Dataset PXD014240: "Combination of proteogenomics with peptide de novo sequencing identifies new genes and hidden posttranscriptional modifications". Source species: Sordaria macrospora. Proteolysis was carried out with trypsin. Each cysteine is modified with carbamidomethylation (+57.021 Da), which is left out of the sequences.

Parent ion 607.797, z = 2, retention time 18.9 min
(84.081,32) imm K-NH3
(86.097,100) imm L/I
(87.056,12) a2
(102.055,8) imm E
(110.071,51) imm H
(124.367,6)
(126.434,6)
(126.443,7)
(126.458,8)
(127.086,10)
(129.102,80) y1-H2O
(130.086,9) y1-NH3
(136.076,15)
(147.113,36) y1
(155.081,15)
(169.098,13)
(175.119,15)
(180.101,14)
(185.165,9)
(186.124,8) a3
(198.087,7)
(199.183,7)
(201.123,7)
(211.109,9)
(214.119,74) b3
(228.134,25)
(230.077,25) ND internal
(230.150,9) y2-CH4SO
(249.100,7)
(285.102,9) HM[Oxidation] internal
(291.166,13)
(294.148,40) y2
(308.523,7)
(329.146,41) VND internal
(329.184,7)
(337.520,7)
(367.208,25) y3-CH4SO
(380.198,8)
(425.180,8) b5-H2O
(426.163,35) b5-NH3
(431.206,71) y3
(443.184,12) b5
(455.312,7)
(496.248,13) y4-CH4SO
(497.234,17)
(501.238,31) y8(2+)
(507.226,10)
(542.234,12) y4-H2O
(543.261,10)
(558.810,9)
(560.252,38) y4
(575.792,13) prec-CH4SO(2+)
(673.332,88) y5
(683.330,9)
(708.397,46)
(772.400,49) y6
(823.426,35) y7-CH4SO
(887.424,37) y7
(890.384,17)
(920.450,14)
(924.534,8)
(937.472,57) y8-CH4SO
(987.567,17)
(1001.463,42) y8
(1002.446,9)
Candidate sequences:
1) GGVNDVLEHM[Oxidation]K	very high
Modified residues: oxidation on M10
Formula: C50H83N15O18S
Calculated monoisotopic mass: 1213.5761 Da
Share of listed intensity explained: 74%
Bonds covered: 8 of 10
Source protein: Glucose-6-phosphate isomerase (SMACR_00816, A0A8S9A3C7)
Protein positions: 132-142
Organism: Sordaria macrospora
Measured neutral mass: 1213.579 Da